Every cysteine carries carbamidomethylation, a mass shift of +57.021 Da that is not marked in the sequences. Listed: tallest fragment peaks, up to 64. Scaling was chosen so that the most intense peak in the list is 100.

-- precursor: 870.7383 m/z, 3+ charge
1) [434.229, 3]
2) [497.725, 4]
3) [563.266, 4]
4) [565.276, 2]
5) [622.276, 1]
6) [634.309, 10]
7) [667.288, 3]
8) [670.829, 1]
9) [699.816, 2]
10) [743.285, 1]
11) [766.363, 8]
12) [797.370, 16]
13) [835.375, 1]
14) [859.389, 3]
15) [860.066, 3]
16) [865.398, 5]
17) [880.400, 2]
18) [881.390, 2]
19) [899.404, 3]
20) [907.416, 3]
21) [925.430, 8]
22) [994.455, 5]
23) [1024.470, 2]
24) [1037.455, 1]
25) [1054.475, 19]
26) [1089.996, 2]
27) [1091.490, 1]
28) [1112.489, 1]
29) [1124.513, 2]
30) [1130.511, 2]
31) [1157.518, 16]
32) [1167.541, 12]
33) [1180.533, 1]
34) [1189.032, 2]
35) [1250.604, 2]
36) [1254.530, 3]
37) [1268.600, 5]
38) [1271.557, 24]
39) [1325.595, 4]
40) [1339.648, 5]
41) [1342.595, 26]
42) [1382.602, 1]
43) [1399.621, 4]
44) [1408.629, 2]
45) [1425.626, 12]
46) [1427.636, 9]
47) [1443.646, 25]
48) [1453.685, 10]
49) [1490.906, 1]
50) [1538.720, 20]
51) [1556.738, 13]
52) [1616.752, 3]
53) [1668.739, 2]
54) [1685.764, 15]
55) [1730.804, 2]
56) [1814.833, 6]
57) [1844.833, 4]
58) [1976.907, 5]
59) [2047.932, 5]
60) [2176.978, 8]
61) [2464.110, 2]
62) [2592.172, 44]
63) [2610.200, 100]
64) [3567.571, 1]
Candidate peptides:
1. HHQTYVNNYNATLEQYAEAESK (99%)
Elemental formula: C113H164N32O40
Theoretical neutral mass: 2609.1783 Da
Mass error: +5.7 ppm
Matched intensity: 80%
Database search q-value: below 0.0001
Observed mass: 2609.193 Da
Annotated peaks:
1) [434.229, 3] y4
2) [497.725, 4] b8++
3) [563.266, 4] y5
4) [565.276, 2] unassigned
5) [622.276, 1] unassigned
6) [634.309, 10] y6
7) [667.288, 3] b5
8) [670.829, 1] unassigned
9) [699.816, 2] unassigned
10) [743.285, 1] unassigned
11) [766.363, 8] b6
12) [797.370, 16] y7
13) [835.375, 1] unassigned
14) [859.389, 3] unassigned
15) [860.066, 3] unassigned
16) [865.398, 5] unassigned
17) [880.400, 2] b7
18) [881.390, 2] unassigned
19) [899.404, 3] unassigned
20) [907.416, 3] b15++
21) [925.430, 8] y8
22) [994.455, 5] b8
23) [1024.470, 2] b17++
24) [1037.455, 1] y9-NH3
25) [1054.475, 19] y9
26) [1089.996, 2] unassigned
27) [1091.490, 1] unassigned
28) [1112.489, 1] unassigned
29) [1124.513, 2] b19++
30) [1130.511, 2] unassigned
31) [1157.518, 16] b9
32) [1167.541, 12] y10
33) [1180.533, 1] b20-NH3++
34) [1189.032, 2] b20++
35) [1250.604, 2] y11-H2O
36) [1254.530, 3] b10-NH3
37) [1268.600, 5] y11
38) [1271.557, 24] b10
39) [1325.595, 4] unassigned
40) [1339.648, 5] y12
41) [1342.595, 26] b11
42) [1382.602, 1] unassigned
43) [1399.621, 4] unassigned
44) [1408.629, 2] unassigned
45) [1425.626, 12] b12-H2O
46) [1427.636, 9] unassigned
47) [1443.646, 25] b12
48) [1453.685, 10] y13
49) [1490.906, 1] unassigned
50) [1538.720, 20] b13-H2O
51) [1556.738, 13] b13
52) [1616.752, 3] y14
53) [1668.739, 2] b14-NH3
54) [1685.764, 15] b14
55) [1730.804, 2] y15
56) [1814.833, 6] unassigned
57) [1844.833, 4] y16
58) [1976.907, 5] b16
59) [2047.932, 5] b17
60) [2176.978, 8] b18
61) [2464.110, 2] b21
62) [2592.172, 44] unassigned
63) [2610.200, 100] prec
64) [3567.571, 1] unassigned

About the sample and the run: Sample source (organism): Phytophthora nicotianae. Experimental condition: material: zoospore flagella membrane fraction; time: zoospore stage; medium: V8 liquid medium, then 2% water agar for 7 days, zoospores released in water; extract: membrane-enriched (Mem-PER), SDS-PAGE gel band in-gel tryptic digest. The protein sample was treated with trypsin for digestion. MS/MS acquired on timsTOF Pro.